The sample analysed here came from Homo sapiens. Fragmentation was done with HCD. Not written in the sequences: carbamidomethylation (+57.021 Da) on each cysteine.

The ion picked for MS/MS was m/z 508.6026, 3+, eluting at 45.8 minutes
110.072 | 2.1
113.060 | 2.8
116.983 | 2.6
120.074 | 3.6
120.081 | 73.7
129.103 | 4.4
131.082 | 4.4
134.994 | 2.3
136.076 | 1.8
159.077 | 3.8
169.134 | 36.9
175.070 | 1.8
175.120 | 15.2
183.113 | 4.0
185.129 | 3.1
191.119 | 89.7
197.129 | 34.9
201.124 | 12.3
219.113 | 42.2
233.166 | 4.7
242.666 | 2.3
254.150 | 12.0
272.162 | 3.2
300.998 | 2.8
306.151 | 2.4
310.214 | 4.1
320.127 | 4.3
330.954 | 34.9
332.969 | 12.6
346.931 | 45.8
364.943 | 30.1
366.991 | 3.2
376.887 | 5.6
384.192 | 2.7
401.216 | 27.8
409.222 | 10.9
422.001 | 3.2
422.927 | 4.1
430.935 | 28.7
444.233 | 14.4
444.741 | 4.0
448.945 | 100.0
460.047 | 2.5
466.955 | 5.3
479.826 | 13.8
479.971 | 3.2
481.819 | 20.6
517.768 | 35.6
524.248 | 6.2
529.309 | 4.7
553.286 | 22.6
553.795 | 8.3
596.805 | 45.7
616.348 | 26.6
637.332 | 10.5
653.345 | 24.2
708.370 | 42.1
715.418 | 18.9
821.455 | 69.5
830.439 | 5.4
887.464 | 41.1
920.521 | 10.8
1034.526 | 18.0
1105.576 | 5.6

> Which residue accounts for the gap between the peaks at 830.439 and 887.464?
For a gap of 57.025, the match is glycine (G), with residue mass 57.021.

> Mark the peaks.
mz,ion
120.081,immonium F
131.082,int. SA-28
159.077,int. SA
175.120,y1
183.113,int. LS-18
191.119,a2
201.124,int. LS
219.113,b2
254.150,int. LSA-18
272.162,int. LSA
320.127,int. FGD
384.192,y3-17
401.216,y3
444.233,y8(2+)
517.768,y9(2+)
529.309,y4
553.286,y10(2+)
596.805,y11(2+)
616.348,y5
637.332,b6
653.345,y12(2+)
715.418,y6
830.439,y7
887.464,y8
1034.526,y9
1105.576,y10

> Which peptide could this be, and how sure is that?
AFLSAFGDVSKPER
Estimated confidence: 0.99

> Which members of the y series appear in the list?
y1, y3, y4, y5, y6, y7, y8, y9, y10, y11 and y12.

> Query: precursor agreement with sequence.
From the calculated m/z, 508.5999, an error of +5.2 ppm follows.